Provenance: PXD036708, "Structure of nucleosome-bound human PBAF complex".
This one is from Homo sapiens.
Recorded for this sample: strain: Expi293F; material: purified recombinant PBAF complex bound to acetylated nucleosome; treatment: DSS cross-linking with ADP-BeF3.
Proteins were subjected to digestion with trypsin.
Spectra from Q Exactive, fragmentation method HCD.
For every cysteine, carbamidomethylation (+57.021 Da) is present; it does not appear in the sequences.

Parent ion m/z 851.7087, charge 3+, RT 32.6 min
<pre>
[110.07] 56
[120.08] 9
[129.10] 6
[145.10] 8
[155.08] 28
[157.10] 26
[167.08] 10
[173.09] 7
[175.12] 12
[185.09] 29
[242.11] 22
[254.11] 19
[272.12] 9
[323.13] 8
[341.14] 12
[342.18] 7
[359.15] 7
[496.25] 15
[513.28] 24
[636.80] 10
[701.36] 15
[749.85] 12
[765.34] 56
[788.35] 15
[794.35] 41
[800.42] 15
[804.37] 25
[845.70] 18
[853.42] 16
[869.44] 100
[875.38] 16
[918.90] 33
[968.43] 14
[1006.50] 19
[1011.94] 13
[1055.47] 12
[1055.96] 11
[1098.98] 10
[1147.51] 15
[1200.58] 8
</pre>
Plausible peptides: {"ATSPSSSVSGDFDDGHHS[Dehydrated]VSTPGPSR": "90%"}
PTMs: dehydration on S18; Formula: C105H157N33O42; Share of listed intensity explained: 86%; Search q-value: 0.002; Source protein: Protein polybromo-1 (PBRM1, Q86U86); Position in protein: 8-33; Neutral mass: 2552.104 Da; Residues the ladder does not order: A1-T2, G10-D14, G15-H16, S20-T21, P22-S25
Peaks accounted for:
y9+: 869.44
Imm-H: 110.07
y23+++: 765.34
y24+++: 794.35
y18++: 918.90
internal SP: 185.09
b2-H2O+: 155.08
internal SP-CO: 157.10
b9+: 804.37
y5+: 513.28
b3-H2O+: 242.11
y10+: 1006.50
internal SPS-H2O: 254.11
precursor-H2O+++: 845.70
y17++: 875.38
y8+: 800.42
y7+: 701.36
y23++: 1147.51
y5-NH3+: 496.25
y19++: 968.43
y20++: 1011.94
y1+: 175.12
y21++: 1055.47
y22++: 1098.98
internal SPS: 272.12
Imm-F: 120.08
y12+: 1200.58
a2+: 145.10
b2+: 173.09
internal SPSS: 359.15